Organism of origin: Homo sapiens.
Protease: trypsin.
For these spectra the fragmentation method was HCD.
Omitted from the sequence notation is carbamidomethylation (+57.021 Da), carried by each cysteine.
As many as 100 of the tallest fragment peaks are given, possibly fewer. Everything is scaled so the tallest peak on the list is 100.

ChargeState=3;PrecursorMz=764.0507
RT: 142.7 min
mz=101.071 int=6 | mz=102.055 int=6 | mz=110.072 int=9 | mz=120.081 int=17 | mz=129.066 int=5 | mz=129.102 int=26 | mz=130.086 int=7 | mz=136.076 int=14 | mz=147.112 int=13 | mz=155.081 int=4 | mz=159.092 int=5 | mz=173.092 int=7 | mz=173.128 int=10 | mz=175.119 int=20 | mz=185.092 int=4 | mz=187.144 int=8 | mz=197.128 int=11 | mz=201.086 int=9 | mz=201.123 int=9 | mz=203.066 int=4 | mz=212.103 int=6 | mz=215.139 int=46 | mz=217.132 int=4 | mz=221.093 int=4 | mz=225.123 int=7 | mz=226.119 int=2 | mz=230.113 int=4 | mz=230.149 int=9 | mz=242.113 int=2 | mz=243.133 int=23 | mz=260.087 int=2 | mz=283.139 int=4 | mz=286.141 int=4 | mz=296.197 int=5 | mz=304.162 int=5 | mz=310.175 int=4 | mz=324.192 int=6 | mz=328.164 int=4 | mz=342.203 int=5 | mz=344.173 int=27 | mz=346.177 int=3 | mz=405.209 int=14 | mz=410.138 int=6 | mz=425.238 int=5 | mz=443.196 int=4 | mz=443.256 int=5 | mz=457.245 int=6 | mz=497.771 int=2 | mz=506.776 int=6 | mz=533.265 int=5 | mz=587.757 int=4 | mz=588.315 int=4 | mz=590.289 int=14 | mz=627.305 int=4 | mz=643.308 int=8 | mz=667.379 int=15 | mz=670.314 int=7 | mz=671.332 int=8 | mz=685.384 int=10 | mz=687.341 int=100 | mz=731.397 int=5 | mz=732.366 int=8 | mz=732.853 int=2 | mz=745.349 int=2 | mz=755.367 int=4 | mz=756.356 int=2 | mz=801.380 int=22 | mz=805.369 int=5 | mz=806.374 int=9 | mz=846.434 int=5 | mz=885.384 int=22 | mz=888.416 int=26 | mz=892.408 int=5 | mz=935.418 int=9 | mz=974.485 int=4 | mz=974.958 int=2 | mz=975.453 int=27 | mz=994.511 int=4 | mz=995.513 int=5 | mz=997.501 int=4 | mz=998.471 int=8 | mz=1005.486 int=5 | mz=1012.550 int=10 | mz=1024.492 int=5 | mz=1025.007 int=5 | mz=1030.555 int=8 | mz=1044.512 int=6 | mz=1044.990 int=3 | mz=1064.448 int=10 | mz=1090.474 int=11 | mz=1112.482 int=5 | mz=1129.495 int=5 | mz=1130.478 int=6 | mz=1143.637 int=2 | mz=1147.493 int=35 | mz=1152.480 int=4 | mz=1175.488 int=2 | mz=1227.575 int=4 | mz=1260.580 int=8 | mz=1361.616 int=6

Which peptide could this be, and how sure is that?
ELVTKNPFTLGDSSNPGQTER
ID confidence: 99%
Not ruled out: none found

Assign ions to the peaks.
687.341 -> y6, 215.139 -> a2, 1147.493 -> y11, 975.453 -> y9, 344.173 -> y6^2, 888.416 -> y8, 243.133 -> b2, 801.380 -> y7, 175.119 -> y1, 120.081 -> immonium F, 667.379 -> b6-H2O, 590.289 -> y5, 405.209 -> y3, 1090.474 -> y10, 685.384 -> b6, 173.128 -> int VT-CO, 1012.550 -> b9-H2O, 230.149 -> int TK, 201.123 -> int VT, 1030.555 -> b9, 1260.580 -> y12, 225.123 -> b2-H2O, 670.314 -> y6-NH3, 1130.478 -> y11-NH3, 324.192 -> b3-H2O, 101.071 -> immonium Q, 212.103 -> int NP, 506.776 -> b9-H2O^2, 102.055 -> a1, 1361.616 -> y13, 425.238 -> b4-H2O, 1024.492 -> y19^2, 304.162 -> y2, 533.265 -> y4, 342.203 -> b3, 1129.495 -> y11-H2O, 443.256 -> b4, 155.081 -> int PG, 286.141 -> int LGD, 328.164 -> int PFT-H2O, 203.066 -> int DS, 283.139 -> int PGQ, 230.113 -> int QT, 346.177 -> int PFT, 974.958 -> y18^2, 1143.637 -> b10, 260.087 -> int GDS

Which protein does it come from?
Zinc finger protein ZPR1 (ZPR1, O75312), residues 363 to 383.